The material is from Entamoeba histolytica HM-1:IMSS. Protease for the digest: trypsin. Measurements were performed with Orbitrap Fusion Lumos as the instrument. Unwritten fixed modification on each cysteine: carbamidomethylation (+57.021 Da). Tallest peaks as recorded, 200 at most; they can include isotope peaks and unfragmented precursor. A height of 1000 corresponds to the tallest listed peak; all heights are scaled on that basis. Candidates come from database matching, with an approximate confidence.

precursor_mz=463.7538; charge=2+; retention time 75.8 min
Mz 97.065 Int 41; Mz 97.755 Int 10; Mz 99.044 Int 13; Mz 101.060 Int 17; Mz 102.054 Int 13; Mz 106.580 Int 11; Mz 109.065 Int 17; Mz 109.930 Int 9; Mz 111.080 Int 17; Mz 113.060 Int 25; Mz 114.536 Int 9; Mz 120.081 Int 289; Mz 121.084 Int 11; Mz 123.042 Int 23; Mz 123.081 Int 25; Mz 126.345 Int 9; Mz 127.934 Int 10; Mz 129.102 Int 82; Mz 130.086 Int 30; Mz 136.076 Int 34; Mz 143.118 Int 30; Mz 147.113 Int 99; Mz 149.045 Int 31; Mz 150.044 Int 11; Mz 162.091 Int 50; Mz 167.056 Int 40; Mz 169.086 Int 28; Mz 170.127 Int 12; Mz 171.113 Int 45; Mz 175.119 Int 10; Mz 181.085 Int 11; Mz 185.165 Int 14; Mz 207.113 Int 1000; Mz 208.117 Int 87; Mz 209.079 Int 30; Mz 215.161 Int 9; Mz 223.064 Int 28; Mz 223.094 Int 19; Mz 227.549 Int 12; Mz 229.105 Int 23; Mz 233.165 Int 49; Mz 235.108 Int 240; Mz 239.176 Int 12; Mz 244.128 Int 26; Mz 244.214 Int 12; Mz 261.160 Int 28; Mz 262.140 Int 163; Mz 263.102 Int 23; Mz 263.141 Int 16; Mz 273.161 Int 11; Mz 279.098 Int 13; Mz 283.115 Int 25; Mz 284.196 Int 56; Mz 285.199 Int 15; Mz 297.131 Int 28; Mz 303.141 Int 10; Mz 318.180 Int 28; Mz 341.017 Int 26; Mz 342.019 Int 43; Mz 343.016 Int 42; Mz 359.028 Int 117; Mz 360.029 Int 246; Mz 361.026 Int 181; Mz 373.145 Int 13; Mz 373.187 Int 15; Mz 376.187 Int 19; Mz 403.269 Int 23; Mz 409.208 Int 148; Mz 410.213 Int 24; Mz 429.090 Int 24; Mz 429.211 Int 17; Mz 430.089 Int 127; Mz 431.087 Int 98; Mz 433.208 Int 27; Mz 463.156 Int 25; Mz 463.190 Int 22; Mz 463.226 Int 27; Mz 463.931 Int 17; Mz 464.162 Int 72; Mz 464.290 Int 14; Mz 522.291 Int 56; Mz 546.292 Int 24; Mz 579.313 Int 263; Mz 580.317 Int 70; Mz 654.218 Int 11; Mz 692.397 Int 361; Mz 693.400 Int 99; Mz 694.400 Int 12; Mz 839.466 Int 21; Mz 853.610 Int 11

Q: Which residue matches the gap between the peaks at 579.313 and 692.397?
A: The spacing of 113.084 matches leucine or isoleucine (L/I), whose residue mass is 113.084.

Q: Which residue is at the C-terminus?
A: It is lysine (K).

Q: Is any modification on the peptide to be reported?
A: The answer is no.

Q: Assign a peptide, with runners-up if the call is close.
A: SFLGLFDK (almost certain)

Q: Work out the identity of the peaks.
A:
120.081  imm F
121.084  imm F iso1
129.102  y1-H2O
130.086  y1-NH3
143.118  int(LG-CO)
147.113  y1
171.113  int(LG)
207.113  a2
208.117  a2 iso1
233.165  int(FL-CO)
235.108  b2
244.128  y2-H2O
261.160  int(FL)
262.140  y2
263.102  int(FD)
263.141  y2 iso1
284.196  int(LGL)
285.199  int(LGL) iso1
318.180  int(FLG)
376.187  int(LFD)
409.208  y3
410.213  y3 iso1
433.208  int(GLFD)
522.291  y4
579.313  y5
580.317  y5 iso1
692.397  y6
693.400  y6 iso1
694.400  y6 iso2
839.466  y7

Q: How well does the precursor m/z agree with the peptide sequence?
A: With a calculated m/z of 463.7527, the error comes to +2.3 ppm.

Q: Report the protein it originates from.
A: Uncharacterized protein (EHI_099220, C4M6B5), residues 494 to 501.

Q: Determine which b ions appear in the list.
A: b2.